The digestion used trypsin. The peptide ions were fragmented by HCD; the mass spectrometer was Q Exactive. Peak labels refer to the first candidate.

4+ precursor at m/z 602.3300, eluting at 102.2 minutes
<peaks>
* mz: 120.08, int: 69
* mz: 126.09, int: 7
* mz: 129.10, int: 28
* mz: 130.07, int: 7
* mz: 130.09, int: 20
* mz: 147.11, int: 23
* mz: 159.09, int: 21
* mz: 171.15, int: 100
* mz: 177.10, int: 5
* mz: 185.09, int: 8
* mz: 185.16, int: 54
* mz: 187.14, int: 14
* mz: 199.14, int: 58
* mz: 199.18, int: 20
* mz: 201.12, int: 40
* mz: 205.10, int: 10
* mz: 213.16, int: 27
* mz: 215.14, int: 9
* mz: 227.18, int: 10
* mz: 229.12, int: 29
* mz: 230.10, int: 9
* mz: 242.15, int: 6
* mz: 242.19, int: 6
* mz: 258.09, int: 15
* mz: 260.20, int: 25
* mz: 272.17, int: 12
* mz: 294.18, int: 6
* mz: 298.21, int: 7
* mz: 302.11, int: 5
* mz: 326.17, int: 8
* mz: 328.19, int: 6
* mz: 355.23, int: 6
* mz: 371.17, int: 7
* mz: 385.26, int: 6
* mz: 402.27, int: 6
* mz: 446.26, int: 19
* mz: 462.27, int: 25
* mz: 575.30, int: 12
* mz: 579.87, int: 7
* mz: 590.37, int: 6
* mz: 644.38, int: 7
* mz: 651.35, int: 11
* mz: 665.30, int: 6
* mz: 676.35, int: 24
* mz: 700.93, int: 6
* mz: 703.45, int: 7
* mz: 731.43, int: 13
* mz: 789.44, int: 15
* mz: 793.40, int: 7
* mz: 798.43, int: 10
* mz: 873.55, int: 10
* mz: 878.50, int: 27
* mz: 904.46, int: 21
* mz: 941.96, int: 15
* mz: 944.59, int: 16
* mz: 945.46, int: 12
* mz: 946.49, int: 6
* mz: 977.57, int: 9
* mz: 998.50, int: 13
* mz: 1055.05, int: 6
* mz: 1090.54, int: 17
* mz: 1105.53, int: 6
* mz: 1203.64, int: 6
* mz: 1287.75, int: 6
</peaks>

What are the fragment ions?
a2: 171.15
b2: 199.14
y1-H2O: 129.10
y2: 260.20
y6: 676.35
y1: 147.11
Imm-W: 159.09
y8: 904.46
y1-NH3: 130.09
y4: 446.26
y9: 1090.54
y16(2+): 941.96
y7: 789.44
y17(2+): 998.50
y5: 575.30
b3: 298.21
y2-H2O: 242.19
y10: 1203.64
y18(2+): 1055.05

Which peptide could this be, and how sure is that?
VVVLLGQNHDKLWDITEGELK
P(correct): 99%

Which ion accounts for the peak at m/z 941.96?
m/z 941.96 represents y16(2+), namely the last 16 residues (GQNHDKLWDITEGELK), charge 2+.